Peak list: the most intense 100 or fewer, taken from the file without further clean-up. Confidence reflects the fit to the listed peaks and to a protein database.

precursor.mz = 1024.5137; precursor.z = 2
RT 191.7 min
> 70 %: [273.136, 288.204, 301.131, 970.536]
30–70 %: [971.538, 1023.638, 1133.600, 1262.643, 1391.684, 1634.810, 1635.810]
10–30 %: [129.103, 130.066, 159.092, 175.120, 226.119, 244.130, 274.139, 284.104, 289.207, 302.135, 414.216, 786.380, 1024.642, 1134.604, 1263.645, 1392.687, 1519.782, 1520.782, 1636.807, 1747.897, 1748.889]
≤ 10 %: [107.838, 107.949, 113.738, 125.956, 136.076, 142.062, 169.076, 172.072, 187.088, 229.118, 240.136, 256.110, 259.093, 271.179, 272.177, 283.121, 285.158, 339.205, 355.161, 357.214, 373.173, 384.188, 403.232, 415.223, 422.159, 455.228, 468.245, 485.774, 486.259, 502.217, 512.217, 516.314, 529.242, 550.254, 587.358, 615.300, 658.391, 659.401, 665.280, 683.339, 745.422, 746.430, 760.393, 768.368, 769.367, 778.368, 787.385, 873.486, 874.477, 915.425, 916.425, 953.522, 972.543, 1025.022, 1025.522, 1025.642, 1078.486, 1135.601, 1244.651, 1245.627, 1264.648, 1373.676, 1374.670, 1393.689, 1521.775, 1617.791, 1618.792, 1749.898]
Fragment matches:
175.120: y(1) +R
288.204: y(2) +L
403.232: y(3) +D
516.314: y(4) +I
587.358: y(5) +A
658.391: y(6) +A
745.422: y(7) +S
873.486: y(8) +Q
970.536: y(9) +P
485.774: y(9)^2+
1133.600: y(10) +Y
1262.643: y(11) +E
1391.684: y(12) +E
1519.782: y(13) +K
760.393: y(13)^2+
1634.810: y(14) +D
1747.897: y(15) +I
301.131: b(2) +NW
414.216: b(3) +I
529.242: b(4) +D
786.380: b(6) +KE
915.425: b(7) +E
1078.486: b(8) +Y
271.179: y(2)-NH3
1245.627: y(11)-NH3
1373.676: y(12)-H2O
1374.670: y(12)-NH3
1617.791: y(14)-NH3
283.121: b(2)-H2O
284.104: b(2)-NH3
512.217: b(4)-NH3
768.368: b(6)-H2O
273.136: a(2)
226.119: int(PQ)
229.118: int(ID)
244.130: int(DK)
259.093: int(EE)
355.161: int(DKE-H2O)
357.214: int(IDK)
373.173: int(DKE)
384.188: int(PQSA)
422.159: int(EEY)
455.228: int(PQSAA)
486.259: int(IDKE)
502.217: int(DKEE)
550.254: int(KEEY)
136.076: imm. Y
159.092: imm. W
274.139: a(2) isotope
289.207: y(2) isotope
302.135: b(2) isotope
415.223: b(3) isotope
659.401: y(6) isotope
746.430: y(7) isotope
787.385: b(6) isotope
916.425: b(7) isotope
971.538: y(9) isotope
972.543: y(9) 2nd isotope
1134.604: y(10) isotope
1135.601: y(10) 2nd isotope
1263.645: y(11) isotope
1264.648: y(11) 2nd isotope
1392.687: y(12) isotope
1393.689: y(12) 2nd isotope
1520.782: y(13) isotope
1521.775: y(13) 2nd isotope
1618.792: y(14)-NH3 isotope
1635.810: y(14) isotope
1636.807: y(14) 2nd isotope
1748.889: y(15) isotope
1749.898: y(15) 2nd isotope
Plausible peptides:
* NWIDKEEYPQSAAIDLR, 0.99
Modified residues: none
Formula: C91H138N24O30
Calculated monoisotopic mass: 2047.0011 Da
Error: +5.7 ppm
Explained intensity: 84%
Bond coverage: 15 of 16
Observed mass: 2047.013 Da

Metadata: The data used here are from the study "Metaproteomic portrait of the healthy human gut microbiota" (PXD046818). Sample conditions: organism: human gut metagenome; material: feces; clinical group: healthy. Proteolysis: trypsin. Data were collected with HCD fragmentation on orbitrap.